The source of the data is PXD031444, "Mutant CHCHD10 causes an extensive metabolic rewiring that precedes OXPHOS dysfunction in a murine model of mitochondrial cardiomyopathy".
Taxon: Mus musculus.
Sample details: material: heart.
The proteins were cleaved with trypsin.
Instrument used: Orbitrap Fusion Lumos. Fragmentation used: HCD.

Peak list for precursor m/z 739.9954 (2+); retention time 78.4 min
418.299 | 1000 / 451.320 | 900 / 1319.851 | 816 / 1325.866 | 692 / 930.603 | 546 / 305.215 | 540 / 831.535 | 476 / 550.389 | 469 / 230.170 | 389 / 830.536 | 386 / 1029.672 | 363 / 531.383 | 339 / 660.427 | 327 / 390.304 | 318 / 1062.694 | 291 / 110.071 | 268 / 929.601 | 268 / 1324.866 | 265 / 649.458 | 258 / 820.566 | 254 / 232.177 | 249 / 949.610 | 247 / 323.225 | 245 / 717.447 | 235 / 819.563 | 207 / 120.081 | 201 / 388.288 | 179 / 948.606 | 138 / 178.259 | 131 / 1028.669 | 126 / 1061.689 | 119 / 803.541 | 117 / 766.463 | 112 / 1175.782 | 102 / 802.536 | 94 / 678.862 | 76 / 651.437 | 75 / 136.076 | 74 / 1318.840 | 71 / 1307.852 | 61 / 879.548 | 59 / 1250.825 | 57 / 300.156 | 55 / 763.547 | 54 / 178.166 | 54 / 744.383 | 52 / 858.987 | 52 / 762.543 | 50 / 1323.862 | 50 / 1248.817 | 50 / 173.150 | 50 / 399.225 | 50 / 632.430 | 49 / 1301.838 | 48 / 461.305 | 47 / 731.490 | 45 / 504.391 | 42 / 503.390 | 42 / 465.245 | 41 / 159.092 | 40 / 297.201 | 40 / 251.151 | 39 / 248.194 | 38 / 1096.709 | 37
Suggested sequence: (tmtpro)-LIEGLVVK(tmtpro) [99%]
Elemental formula: C57[13C]14H125N11[15N]4O17; Intensity explained: 49%; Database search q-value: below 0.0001; Protein's organism: Mus musculus; Neutral mass: 1477.976 Da
Peak annotations: 300.16: internal IEG, 305.22: cleaved tag, 390.30: a1, 399.23: internal EGLV, 418.30: b1, 451.32: y1, 503.39: a2, 531.38: b2, 550.39: y2, 632.43: a3, 649.46: y3, 660.43: b3, 717.45: b4, 762.54: y4, 802.54: y5-NH3, 819.56: y5, 830.54: b5, 929.60: b6, 930.60: y6-H2O, 948.61: y6, 1028.67: b7, 1061.69: y7